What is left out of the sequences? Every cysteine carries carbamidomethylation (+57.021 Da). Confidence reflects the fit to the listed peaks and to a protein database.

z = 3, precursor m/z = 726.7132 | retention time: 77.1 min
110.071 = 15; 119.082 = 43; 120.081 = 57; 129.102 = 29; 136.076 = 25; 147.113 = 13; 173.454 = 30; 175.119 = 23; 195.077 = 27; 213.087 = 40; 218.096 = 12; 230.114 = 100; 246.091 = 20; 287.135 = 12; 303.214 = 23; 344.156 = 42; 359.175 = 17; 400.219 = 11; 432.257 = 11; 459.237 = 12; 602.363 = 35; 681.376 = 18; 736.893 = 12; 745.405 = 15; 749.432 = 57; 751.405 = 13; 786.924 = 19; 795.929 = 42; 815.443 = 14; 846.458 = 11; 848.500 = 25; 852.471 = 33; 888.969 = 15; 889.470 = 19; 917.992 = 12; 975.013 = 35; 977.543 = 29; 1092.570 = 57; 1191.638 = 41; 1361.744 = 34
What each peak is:
175.119 y1
303.214 y2
432.257 y3
602.363 y5
749.432 y6
848.500 y7
977.543 y8
1092.570 y9
1191.638 y10
1361.744 y12
681.376 y12^2
745.405 y13^2
795.929 y14^2
852.471 y15^2
917.992 y16^2
975.013 y17^2
230.114 b2
344.156 b3
736.893 y13-17^2
786.924 y14-18^2
213.087 b2-17
218.096 internal NM-28
246.091 internal NM
287.135 internal TQG
359.175 internal NML
400.219 internal LTQG
120.081 imm F
Peptide matches:
- TQNMLTQGLVDEVFGLEKR - very high
Modifications: none
Chemical formula: C94H156N26O31S
Theoretical neutral mass: 2177.1151 Da
Error: +1.2 ppm
Cleavages seen: 15 of 18
Organism: Sulfurospirillum multivorans
Order not fixed by the main ion series: T1-Q2, G8-L9, G15-L16

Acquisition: The study's record names Sulfurospirillum multivorans and Sulfurospirillum cavolei NBRC 109482. The proteins were cleaved with trypsin. The spectra come from Orbitrap Fusion, and fragmentation was by HCD.